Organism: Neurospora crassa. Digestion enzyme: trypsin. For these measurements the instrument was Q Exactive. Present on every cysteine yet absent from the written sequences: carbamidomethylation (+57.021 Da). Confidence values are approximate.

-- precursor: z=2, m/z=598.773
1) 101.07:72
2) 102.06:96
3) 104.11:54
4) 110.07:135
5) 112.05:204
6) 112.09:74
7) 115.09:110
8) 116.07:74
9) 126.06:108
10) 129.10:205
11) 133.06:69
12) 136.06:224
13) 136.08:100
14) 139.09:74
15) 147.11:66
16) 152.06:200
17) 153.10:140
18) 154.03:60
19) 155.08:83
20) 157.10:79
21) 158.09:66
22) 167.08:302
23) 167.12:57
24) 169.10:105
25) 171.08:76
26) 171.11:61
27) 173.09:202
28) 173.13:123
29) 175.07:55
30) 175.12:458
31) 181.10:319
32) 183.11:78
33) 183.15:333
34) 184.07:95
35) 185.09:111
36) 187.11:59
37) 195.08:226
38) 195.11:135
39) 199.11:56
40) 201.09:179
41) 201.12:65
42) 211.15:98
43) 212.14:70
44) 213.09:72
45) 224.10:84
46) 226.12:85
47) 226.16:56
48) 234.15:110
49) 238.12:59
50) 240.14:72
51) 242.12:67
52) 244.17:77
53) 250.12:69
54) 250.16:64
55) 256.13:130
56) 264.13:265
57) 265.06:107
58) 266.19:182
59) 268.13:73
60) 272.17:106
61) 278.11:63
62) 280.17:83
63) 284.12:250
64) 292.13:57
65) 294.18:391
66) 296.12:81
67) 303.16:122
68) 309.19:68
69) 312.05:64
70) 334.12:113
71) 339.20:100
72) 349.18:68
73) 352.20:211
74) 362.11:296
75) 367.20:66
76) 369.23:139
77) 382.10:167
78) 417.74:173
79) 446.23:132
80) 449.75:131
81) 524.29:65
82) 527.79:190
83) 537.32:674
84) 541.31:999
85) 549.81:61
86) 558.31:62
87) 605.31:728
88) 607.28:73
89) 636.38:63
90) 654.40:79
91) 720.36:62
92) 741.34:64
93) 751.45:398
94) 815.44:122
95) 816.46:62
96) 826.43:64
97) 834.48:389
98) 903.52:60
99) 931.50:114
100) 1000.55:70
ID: AET[Phospho]PIPSVM[Oxidation]R (confidence 90%)
Formula: C47H82N13O19PS
Theoretical neutral mass: 1195.5308 Da
Share of listed intensity explained: 28%
Backbone bonds with an ion: 4 of 9
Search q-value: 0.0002
Protein match: RNA polymerase-associated protein LEO1 (NCU03315, Q7SEM9)
Position in protein: 126-135
Species: Neurospora crassa
Order taken from the database: A1-E2, P4-I5, P6-M9
Fragment assignments: y_1+ 175.12 | y_5+ 605.31 | y_5++ 303.16 | y_7+ 815.44 | b_2+ 201.09 | b_3+ 382.10 | y_1-NH3+ 158.09 | y_5-CH4SO+ 541.31 | y_6-CH4SO+ 654.40 | y_7-CH4SO+ 751.45 | y_8-H3PO4++ 449.75 | b_3-H3PO4+ 284.12 | a_2+ 173.09 | immonium E 102.06 | immonium R-NH3 112.09